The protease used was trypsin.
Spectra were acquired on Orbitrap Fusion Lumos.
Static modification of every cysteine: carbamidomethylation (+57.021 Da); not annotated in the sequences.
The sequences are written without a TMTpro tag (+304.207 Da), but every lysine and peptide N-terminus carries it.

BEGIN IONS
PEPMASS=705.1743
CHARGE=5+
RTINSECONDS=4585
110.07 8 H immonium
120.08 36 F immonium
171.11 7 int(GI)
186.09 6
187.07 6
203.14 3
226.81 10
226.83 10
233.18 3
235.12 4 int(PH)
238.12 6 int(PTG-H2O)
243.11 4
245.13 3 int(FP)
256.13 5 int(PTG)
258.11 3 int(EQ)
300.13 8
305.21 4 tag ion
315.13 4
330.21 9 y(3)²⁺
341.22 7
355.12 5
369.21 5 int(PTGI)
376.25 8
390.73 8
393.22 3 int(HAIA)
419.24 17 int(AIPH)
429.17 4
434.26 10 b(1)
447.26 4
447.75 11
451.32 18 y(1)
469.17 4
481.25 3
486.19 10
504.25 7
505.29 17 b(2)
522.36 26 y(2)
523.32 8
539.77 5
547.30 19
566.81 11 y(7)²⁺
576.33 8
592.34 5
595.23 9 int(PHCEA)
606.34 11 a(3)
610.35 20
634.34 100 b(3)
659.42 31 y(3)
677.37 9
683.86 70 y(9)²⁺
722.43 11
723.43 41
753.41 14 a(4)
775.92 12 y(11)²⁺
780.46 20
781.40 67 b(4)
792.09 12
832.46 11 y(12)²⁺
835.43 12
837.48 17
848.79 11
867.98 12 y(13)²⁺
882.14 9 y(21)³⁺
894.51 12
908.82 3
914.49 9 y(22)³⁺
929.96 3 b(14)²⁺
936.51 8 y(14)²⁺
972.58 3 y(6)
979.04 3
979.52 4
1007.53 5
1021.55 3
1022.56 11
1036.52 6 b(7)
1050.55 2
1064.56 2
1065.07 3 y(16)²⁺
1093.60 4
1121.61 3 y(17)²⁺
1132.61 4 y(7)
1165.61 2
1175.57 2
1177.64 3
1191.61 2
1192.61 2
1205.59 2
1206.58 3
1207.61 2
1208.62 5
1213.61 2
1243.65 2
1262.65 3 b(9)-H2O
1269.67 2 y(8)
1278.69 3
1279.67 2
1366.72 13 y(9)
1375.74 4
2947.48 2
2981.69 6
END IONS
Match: EAEFPTGIMLEQHAIAIPHCEAIHAK, probability 0.99
Modified residues: only the fixed ones; Elemental formula: C145[13C]14H251N37[15N]4O44S2; Explained intensity: 59%; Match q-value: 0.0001; Measured neutral mass: 3520.835 Da